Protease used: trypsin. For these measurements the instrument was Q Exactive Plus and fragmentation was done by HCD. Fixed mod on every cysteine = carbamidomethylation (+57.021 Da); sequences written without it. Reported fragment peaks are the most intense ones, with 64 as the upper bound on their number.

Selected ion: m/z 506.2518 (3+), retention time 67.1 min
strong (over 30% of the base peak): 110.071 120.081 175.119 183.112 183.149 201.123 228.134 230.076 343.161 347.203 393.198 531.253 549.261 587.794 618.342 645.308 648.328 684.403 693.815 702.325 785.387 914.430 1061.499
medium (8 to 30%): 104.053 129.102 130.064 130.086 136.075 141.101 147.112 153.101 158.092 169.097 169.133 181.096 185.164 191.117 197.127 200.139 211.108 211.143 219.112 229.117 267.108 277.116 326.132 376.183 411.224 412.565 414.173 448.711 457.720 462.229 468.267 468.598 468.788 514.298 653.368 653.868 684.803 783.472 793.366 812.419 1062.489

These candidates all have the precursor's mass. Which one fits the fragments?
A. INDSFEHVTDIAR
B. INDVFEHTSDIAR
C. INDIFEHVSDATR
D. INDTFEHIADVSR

The answer is C. b and y ions matched in the spectrum: 6 for A, 6 for B, 16 for C and 6 for D.

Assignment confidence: confident, 99%
Peak annotations: 110.071 is H immonium; 120.081 is F immonium; 158.092 is y1-NH3; 175.119 is y1; 200.139 is a2; 201.123 is int(DI-CO); 211.108 is b2-NH3; 228.134 is b2; 229.117 is int(DI); 230.076 is int(ND); 267.108 is int(EH); 277.116 is int(FE); 326.132 is b3-NH3; 343.161 is b3; 347.203 is y3; 376.183 is int(DIF); 393.198 is y7++; 414.173 is int(FEH); 448.711 is y8-H2O++; 457.720 is y8++; 462.229 is y4; 531.253 is y9++; 549.261 is y5; 587.794 is y10++; 645.308 is y11++; 648.328 is y6; 693.815 is y12-NH3++; 702.325 is y12++; 785.387 is y7; 914.430 is y8; 1061.499 is y9